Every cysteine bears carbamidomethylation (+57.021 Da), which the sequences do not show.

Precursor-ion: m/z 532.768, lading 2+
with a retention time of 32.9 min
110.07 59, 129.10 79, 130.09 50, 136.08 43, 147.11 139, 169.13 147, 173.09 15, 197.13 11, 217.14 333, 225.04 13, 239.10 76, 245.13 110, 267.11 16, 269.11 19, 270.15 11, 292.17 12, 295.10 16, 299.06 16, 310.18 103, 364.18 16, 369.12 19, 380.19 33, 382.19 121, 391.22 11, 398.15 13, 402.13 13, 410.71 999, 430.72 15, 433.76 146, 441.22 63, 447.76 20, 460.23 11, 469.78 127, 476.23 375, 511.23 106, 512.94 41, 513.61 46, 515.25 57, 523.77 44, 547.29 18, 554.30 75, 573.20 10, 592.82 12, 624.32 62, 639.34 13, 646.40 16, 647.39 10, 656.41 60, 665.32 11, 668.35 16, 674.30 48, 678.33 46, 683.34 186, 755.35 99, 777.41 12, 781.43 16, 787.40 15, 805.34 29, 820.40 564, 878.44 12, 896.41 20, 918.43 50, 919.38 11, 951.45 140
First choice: IMHEIMYK, probability 99%
Modifications: none
Chemical formula: C48H77N11O12S2
Theoretical neutral mass: 1063.5195 Da
Bonds covered: 7 of 7
Protein: Short transient receptor potential channel 4-associated protein (TRPC4AP, Q8TEL6)
Organism: Homo sapiens
Explained peaks:
110.07: Imm-H
129.10: y(1)-H2O
130.09: y(1)-NH3
136.08: Imm-Y
147.11: y(1)
217.14: a(2)
245.13: b(2)
267.11: int HE
269.11: int MH
292.17: y(2)-H2O
310.18: y(2)
364.18: b(3)-H2O
380.19: int HEI
382.19: b(3)
410.71: y(6)^2
441.22: y(3)
476.23: y(7)^2
511.23: b(4)
523.77: p-H2O^2
554.30: y(4)
624.32: b(5)
683.34: y(5)
755.35: b(6)
820.40: y(6)
918.43: b(7)
951.45: y(7)

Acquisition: Sample species: Homo sapiens. The proteins were cleaved with trypsin. Ion dissociation was performed by HCD.